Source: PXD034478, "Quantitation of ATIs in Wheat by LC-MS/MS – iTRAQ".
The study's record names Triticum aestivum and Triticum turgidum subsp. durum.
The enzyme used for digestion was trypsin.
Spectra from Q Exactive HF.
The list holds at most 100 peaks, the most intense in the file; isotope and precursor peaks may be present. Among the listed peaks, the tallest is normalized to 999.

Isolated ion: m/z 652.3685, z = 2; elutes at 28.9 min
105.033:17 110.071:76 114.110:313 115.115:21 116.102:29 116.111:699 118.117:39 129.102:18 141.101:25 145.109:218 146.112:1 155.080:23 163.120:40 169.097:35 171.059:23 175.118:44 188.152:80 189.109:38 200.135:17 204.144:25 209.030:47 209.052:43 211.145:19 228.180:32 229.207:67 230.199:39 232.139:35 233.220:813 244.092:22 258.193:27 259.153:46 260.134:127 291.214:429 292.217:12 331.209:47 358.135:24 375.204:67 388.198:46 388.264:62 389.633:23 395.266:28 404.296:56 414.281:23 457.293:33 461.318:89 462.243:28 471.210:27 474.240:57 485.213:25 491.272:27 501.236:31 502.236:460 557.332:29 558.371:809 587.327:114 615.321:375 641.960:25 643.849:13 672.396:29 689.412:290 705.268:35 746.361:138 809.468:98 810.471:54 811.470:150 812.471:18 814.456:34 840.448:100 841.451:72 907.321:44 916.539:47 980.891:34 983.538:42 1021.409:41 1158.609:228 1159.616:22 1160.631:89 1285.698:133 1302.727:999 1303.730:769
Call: (itraq4)-DQNIMPGIK(itraq4)
ID confidence: 0.99
Not ruled out: none close
Mods: an iTRAQ 4-plex tag on the N-terminus and an iTRAQ 4-plex tag on K9
Elemental formula: C51[13C]6H98N14[15N]2O16S
Calculated monoisotopic mass: 1302.7209 Da
Matched intensity: 55%
Bond coverage: 8 of 8
Assignments: reporter at 114.110 | reporter at 115.115 | reporter at 116.102 | reporter at 116.111 | whole tag at 145.109 | whole tag 13C at 146.112 | PG internal at 155.080 | a1 at 232.139 | b1 at 260.134 | y1 at 291.214 | y1 13C at 292.217 | b2 at 388.198 | y2 at 404.296 | y3 at 461.318 | a3 at 474.240 | b3-NH3 at 485.213 | b3 at 502.236 | y4 at 558.371 | a4 at 587.327 | b4 at 615.321 | precursor-NH3^2 at 643.849 | y5 at 689.412 | b5 at 746.361 | y7 at 916.539 | precursor at 1303.730